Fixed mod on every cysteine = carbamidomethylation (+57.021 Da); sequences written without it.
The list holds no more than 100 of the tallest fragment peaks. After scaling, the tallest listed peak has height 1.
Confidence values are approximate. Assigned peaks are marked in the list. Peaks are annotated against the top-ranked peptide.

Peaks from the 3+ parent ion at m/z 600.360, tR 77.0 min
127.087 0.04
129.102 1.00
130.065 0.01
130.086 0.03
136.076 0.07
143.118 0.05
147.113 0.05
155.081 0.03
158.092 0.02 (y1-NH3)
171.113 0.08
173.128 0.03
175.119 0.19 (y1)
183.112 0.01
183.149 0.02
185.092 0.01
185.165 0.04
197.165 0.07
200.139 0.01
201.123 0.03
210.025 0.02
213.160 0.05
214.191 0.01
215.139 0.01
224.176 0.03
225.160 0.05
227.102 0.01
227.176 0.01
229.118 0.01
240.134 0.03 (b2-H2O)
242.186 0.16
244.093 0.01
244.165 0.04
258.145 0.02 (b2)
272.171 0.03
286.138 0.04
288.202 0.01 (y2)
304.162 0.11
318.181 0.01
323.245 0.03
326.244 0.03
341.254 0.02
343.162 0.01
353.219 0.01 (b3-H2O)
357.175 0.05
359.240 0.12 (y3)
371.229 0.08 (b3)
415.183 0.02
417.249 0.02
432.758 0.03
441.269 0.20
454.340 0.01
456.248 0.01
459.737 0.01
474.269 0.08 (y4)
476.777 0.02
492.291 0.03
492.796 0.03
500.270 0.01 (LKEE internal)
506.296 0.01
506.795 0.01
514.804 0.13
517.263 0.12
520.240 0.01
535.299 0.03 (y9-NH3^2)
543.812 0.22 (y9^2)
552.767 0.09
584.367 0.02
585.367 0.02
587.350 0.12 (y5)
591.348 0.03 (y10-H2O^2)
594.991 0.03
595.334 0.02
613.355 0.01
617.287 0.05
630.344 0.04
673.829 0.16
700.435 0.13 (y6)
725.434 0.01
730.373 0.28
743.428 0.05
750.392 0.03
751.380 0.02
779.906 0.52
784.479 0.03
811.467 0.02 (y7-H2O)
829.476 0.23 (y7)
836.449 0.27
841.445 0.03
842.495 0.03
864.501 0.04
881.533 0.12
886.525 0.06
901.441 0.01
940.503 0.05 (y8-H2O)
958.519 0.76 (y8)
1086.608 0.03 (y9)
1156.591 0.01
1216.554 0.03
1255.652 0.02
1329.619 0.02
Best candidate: KELTKLKEELIDAIR
Match confidence: 99%
Modified residues: none
Formula: C80H143N21O25
Calculated monoisotopic mass: 1798.0564 Da
Explained intensity: 30%
Bond coverage: 11 of 14
Protein match: Protein enabled homolog (ENAH, Q8N8S7)
Position in protein: 568-582
Species: Homo sapiens
Neutral mass: 1798.058 Da
Order not shown by the fragments: K1-E2, T4-L6

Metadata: The sample comes from Homo sapiens. Conditions of this sample: material: saphenous vein tissue; clinical group: normal saphenous vein; extract: 4 M guanidine hydrochloride extract. Peptides were generated by digestion with trypsin. The technique used to fragment the peptides was HCD.